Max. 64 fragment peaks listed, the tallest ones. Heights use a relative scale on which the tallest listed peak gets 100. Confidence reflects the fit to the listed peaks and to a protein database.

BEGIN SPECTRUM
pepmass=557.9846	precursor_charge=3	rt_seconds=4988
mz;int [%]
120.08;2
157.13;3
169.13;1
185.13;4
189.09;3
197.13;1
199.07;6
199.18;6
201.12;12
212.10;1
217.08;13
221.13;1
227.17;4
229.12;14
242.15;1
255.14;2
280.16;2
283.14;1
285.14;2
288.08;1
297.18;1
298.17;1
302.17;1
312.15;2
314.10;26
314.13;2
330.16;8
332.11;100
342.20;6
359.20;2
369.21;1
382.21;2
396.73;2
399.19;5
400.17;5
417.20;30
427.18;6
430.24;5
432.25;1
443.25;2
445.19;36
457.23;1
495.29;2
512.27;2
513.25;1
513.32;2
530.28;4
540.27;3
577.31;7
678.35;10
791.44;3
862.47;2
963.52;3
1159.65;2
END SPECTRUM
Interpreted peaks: {"y3 +SPR": 359.20, "y4 +A": 430.24, "y5 +F": 577.31, "y6 +T": 678.35, "y7 +I": 791.44, "y8 +A": 862.47, "y9 +T": 963.52, "y11 +PV": 1159.65, "b2 +IA": 185.13, "b3 +G": 242.15, "y2-NH3": 255.14, "b6-H2O": 495.29, "a2": 157.13, "imm. F": 120.08}
Peptide: IAGATVPVTAITFASPR
P(correct): 0.90
Molecular formula: C76H126N20O22
Precursor mass error: -2.1 ppm
Explained intensity: 13%
Bonds covered: 10 of 16
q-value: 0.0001
From protein: Phospholipase A1 (AXG93_223s1230, A0A176W5H7)
Organism: Marchantia polymorpha
Precursor neutral mass: 1670.932 Da

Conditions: Taxon: Marchantia polymorpha. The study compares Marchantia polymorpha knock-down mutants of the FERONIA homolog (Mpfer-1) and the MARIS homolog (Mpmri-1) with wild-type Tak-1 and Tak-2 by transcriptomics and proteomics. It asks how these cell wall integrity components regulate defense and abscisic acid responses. Conditions of this sample: run type: fraction series; material: thallus with rhizoids; pooled conditions: Tak-1, Tak-2, Mpfer-1, Mpmri-1; extract: strong cation exchange fractionation; fraction: SCX fraction 6. The protein sample was treated with trypsin for digestion. Acquisition details: instrument Q Exactive Plus, fragmentation HCD.